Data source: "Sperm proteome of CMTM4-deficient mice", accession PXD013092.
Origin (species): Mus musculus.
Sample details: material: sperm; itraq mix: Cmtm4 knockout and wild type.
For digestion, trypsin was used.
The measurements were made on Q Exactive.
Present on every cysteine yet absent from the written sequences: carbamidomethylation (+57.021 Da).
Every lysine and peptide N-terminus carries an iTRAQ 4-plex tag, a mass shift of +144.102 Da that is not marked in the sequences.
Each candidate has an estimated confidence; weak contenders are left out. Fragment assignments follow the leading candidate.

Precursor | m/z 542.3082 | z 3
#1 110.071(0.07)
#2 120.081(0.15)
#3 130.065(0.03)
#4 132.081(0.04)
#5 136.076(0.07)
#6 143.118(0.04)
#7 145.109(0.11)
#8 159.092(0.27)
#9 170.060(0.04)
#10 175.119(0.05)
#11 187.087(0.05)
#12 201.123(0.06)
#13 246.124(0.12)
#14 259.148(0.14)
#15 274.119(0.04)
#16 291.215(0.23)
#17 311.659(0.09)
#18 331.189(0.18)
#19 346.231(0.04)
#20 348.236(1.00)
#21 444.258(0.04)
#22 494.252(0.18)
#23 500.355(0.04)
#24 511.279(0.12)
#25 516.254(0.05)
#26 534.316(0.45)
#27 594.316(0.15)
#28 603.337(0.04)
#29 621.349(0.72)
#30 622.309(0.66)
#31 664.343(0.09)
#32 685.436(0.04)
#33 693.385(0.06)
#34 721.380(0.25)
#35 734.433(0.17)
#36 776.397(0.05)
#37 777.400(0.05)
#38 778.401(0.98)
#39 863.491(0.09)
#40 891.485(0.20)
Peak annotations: y1 = 291.215; y2 = 348.236; y3 = 534.316; y4 = 621.349; y5 = 734.433; b1 = 331.189; b2 = 494.252; b3 = 622.309; b4 = 721.380; b5 = 778.401; b6 = 891.485; y3-NH3(2+) = 259.148; y4-H2O = 603.337; y7-NH3(2+) = 444.258; a3 = 594.316; a4 = 693.385; a6 = 863.491; int IS = 201.123; int SW-CO = 246.124; int SW = 274.119; imm Y = 136.076; imm W = 159.092; tag ion = 145.109
Best hit: WYQVGIISWGK 0.99
Modified residues: only the fixed ones; Theoretical neutral mass: 1623.9017 Da; Precursor error: +0.7 ppm; Cleavages seen: 10 of 10; Organism: Mus musculus; Precursor neutral mass: 1623.903 Da; Order taken from the database: none